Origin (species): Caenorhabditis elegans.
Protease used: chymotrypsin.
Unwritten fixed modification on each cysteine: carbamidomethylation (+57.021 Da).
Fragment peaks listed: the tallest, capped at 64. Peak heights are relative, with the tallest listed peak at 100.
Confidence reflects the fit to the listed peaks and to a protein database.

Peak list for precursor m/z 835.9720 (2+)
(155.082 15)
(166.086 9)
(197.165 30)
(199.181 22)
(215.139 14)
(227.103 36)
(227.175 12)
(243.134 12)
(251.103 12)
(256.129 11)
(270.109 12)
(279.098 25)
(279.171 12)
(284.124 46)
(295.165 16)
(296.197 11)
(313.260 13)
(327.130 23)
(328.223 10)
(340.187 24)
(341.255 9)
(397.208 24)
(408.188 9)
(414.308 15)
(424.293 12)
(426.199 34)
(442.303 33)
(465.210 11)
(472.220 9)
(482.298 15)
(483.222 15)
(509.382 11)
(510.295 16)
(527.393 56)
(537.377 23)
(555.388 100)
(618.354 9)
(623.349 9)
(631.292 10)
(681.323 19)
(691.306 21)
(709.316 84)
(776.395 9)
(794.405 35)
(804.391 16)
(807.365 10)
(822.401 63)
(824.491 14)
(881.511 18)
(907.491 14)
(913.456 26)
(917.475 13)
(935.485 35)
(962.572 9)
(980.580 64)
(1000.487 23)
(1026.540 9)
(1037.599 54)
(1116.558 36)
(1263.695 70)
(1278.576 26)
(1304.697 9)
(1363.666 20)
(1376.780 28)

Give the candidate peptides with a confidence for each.
KVTIIPGDGVGPELIY
Conf.: very strong

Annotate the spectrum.
270.11: int PGD
284.12: int GPE
295.17: y2
327.13: int PGDG
328.22: int TII
340.19: int PEL
397.21: int GPEL
414.31: a4
424.29: b4-H2O
426.20: int PGDGV
442.30: b4
483.22: int PGDGVG
510.30: b11-H2O^2
527.39: a5
537.38: b5-H2O
555.39: b5
623.35: b13-H2O^2
824.49: b8
881.51: b9
962.57: b10-H2O
980.58: b10
1037.60: b11
1116.56: y11
1263.70: b13
1376.78: b14